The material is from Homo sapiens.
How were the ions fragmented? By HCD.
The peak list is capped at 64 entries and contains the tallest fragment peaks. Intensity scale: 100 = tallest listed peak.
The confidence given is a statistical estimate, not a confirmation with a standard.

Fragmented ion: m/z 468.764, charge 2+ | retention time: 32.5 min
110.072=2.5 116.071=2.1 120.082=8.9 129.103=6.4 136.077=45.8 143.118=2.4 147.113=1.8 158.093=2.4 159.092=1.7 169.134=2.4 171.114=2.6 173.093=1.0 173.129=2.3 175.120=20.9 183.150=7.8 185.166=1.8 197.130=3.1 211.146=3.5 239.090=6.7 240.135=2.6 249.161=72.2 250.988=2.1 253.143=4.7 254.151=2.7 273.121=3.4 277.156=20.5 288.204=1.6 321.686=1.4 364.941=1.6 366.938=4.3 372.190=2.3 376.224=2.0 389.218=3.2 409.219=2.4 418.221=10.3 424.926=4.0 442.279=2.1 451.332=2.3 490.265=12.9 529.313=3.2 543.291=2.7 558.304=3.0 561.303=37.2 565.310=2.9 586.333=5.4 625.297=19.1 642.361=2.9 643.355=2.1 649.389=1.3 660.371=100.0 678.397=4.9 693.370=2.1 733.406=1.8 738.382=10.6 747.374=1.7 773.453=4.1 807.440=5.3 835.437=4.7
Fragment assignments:
175.120: y1 +R
389.218: y3 +VD
490.265: y4 +T
561.303: y5 +A
660.371: y6 +V
773.453: y7 +I
277.156: b2 +YI
376.224: b3 +V
158.093: y1-NH3
273.121: y2-NH3
372.190: y3-NH3
543.291: y5-H2O
642.361: y6-H2O
321.686: y6-H2O^2
249.161: a2
143.118: internal VA-CO
171.114: internal VA
173.093: internal AT
136.077: imm. Y
Top hit: YIVATVDR - confident, 99%
Chemical formula: C42H69N11O13
Monoisotopic mass: 935.5076 Da
Protein match: rRNA-processing protein FCF1 homolog (FCF1, Q9Y324)
Residues: 155-162
Organism: Homo sapiens
Neutral mass: 935.513 Da